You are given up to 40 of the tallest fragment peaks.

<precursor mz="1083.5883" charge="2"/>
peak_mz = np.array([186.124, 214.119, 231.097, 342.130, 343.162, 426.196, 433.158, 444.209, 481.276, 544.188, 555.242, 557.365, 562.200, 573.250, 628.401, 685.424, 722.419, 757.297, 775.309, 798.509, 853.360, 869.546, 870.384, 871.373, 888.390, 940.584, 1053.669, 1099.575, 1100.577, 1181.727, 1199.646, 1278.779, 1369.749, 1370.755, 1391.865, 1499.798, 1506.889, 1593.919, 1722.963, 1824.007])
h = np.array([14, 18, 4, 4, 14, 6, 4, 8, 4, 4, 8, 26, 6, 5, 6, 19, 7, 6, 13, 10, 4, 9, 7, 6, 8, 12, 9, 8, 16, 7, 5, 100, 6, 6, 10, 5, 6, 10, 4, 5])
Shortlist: {"NVETESDLPGALAALGAPSILK": "99%"}
Elemental formula: C95H160N24O33
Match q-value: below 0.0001
Source protein: N5-carboxyaminoimidazole ribonucleotide synthase (purK, A1B449)
Position in protein: 124-145
Taxon: Paracoccus denitrificans
Order taken from the database: N1-V2, G10-A11, P18-K22
Fragment ions: y5 557.37, y6 628.40, y7 685.42, y8 798.51, y9 869.55, y10 940.58, y11 1053.67, y13 1181.73, y14 1278.78, y15 1391.87, y16 1506.89, y17 1593.92, y18 1722.96, y19 1824.01, b2 214.12, b3 343.16, b4 444.21, b5 573.25, b7 775.31, b8 888.39, b4-18 426.20, b5-18 555.24, b7-18 757.30, b8-18 870.38, b8-17 871.37, a2 186.12, int(ET) 231.10, int(TESD) 433.16, int(PGALAA) 481.28

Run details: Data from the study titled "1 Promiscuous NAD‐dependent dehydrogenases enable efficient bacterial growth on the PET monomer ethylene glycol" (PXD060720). The sample under study is from Paracoccus denitrificans SD1. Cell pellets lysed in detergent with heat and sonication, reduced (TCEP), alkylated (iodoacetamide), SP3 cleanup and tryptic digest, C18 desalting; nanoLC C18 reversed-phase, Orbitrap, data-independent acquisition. Cleaved with trypsin. Precursors were fragmented using HCD; instrument: Orbitrap Exploris 480.